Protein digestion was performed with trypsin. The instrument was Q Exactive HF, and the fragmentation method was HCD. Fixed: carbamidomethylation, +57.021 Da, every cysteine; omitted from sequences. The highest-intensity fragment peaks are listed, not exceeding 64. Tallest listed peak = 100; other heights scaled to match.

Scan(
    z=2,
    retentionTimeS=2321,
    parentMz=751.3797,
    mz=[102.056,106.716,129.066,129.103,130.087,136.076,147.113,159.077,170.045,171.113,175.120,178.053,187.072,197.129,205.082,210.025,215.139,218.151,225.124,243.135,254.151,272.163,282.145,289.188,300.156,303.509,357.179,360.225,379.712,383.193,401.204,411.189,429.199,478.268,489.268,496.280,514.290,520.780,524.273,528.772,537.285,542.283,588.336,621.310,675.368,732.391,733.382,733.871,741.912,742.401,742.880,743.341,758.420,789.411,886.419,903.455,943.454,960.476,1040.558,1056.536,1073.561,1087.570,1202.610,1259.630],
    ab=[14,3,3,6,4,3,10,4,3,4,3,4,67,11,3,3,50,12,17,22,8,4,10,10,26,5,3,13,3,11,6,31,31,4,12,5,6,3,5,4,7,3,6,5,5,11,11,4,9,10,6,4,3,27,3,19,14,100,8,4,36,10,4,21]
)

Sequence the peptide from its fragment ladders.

The precursor sits at m/z 751.3797 with charge 2+, so the neutral mass is 1500.745 Da.

Here is the y series, read from the C-terminus and starting from water plus a proton (19.018):
y1 147.113: +128.095 = K
y2 218.151: +71.038 = A
y3 289.188: +71.037 = A
y4 360.225: +71.037 = A
y5 489.268: +129.043 = E
y6 588.336: +99.068 = V
y7 675.368: +87.032 = S
y8 732.391: +57.023 = G
y9 789.411: +57.020 = G
y10 903.455: +114.044 = N
y11 960.476: +57.021 = G
y12 1073.561: +113.085 = L/I
y13 1202.610: +129.049 = E
y14 1259.630: +57.020 = G
MH+ minus the last y ion: 242.12 = a mass that would fit E + L/I, or K + N

b series, reading in from the N-terminus, initial value a proton (1.007):
b2 243.135: +242.128 = a mass that would fit E + L/I, or K + N
b3 300.156: +57.021 = G
b4 429.199: +129.043 = E
b5 542.283: +113.084 = L/I

Result: [gap 242.128]GELGNGGSVEAAAK, incomplete where a mass is shown. Each L may be isoleucine.

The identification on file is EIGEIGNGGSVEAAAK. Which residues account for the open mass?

EI weighs 242.127, for the gap of 242.128.
Total: 1500.742 Da calculated, 1500.745 Da from the precursor.

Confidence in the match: very high
Peak labels: {"102.056": "a1", "129.103": "y1-H2O", "130.087": "y1-NH3", "147.113": "y1", "159.077": "internal-GE-CO", "171.113": "internal-IG", "187.072": "internal-GE", "215.139": "a2", "218.151": "y2", "225.124": "b2-H2O", "243.135": "b2", "272.163": "a3", "282.145": "b3-H2O", "289.188": "y3", "300.156": "b3", "357.179": "internal-GEIG", "360.225": "y4", "401.204": "a4", "411.189": "b4-H2O", "429.199": "b4", "489.268": "y5", "514.290": "a5", "524.273": "b5-H2O", "528.772": "y12-NH3²⁺", "537.285": "y12²⁺", "542.283": "b5", "588.336": "y6", "621.310": "y14-H2O²⁺", "675.368": "y7", "732.391": "y8", "789.411": "y9", "903.455": "y10", "943.454": "y11-NH3", "960.476": "y11", "1056.536": "y12-NH3", "1073.561": "y12", "1202.610": "y13", "1259.630": "y14"}